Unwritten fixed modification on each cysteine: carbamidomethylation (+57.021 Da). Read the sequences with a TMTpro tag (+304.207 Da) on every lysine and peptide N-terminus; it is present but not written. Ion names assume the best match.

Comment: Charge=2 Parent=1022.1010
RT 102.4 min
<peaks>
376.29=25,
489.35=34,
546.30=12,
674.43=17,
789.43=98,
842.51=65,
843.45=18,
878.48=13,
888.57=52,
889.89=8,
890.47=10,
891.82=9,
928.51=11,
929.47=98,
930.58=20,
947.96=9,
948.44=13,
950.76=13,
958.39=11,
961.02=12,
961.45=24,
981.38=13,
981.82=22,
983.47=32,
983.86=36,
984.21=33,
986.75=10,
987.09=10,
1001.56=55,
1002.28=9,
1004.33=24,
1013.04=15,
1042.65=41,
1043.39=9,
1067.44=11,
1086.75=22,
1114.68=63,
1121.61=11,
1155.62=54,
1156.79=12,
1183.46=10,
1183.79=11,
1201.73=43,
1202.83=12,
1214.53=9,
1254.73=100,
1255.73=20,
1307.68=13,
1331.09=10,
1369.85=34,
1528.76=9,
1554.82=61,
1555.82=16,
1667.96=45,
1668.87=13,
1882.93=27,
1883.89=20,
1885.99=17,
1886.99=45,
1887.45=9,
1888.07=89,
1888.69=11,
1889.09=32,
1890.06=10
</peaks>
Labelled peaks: 842.51 y7, 929.47 y8, 1042.65 y9, 1155.62 y10, 1254.73 y11, 1369.85 y12, 1554.82 y14, 1667.96 y15, 376.29 b1, 489.35 b2, 546.30 b3, 674.43 b4, 789.43 b5, 888.57 b6, 1001.56 b7, 1114.68 b8, 1201.73 b9, 1528.76 b12, 1183.79 b9-H2O, 1013.04 parent-H2O++, 843.45 y7 M+1, 930.58 y8 M+1, 1156.79 y10 M+1, 1202.83 b9 M+1, 1255.73 y11 M+1, 1555.82 y14 M+1, 1668.87 y15 M+1
Proposed peptide: ALGQDVLLSPMVNLIR, confident, 99%
Mods: only the fixed ones
Molecular formula: C85[13C]7H160N22[15N]2O25S
Mass error: -0.4 ppm
Matched intensity: 61%
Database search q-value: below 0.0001
Species: Streptomyces formicae
Order taken from the database: P10-V12, N13-R16

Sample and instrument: In terms of species, the sample is from Streptomyces formicae. Experimental condition: material: whole-cell biomass; medium: SFM agar; time: 5 days growth. The peptides come from proteins digested with trypsin. How were the spectra acquired? On Orbitrap Eclipse, using CID. Expect fragment mass errors of up to 0.5 m/z.